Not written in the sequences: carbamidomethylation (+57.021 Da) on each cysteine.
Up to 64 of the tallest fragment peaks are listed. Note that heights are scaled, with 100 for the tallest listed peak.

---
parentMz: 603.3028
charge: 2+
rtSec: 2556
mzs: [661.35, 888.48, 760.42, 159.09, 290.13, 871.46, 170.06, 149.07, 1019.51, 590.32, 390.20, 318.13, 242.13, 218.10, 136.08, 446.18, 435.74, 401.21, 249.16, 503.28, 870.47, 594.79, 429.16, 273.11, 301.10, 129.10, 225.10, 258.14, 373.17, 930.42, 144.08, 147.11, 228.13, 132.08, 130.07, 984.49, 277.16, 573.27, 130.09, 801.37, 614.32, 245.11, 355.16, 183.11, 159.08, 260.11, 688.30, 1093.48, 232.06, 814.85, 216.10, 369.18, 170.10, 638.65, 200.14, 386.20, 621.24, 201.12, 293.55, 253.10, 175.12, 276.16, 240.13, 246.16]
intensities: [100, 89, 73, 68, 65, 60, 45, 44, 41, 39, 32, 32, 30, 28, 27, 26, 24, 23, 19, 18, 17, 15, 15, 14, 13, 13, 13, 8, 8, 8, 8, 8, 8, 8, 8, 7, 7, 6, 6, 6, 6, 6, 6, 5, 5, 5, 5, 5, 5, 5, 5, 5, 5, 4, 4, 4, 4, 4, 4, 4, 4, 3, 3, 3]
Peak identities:
147.11: y1 +K
276.16: y2 +E
390.20: y3 +N
503.28: y4 +L
590.32: y5 +S
661.35: y6 +A
760.42: y7 +V
888.48: y8 +Q
1019.51: y9 +M
318.13: b2 +WM
446.18: b3 +Q
129.10: y1-18
130.09: y1-17
258.14: y2-18
373.17: y3-17
870.47: y8-18
871.46: y8-17
435.74: y8-18^2
429.16: b3-17
290.13: a2
594.79: p-17^2
183.11: internal SL-18
200.14: internal QV-28
201.12: internal SL
228.13: internal QV
260.11: internal MQ
386.20: internal QVAS
159.09: immonium W
What it could be: {"WMQVASLNEK": "confident, 99%"}
Bonds covered: 9 of 9

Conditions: The sample under study is from Homo sapiens. Proteins were cut into peptides with trypsin. How were the ions fragmented? By HCD.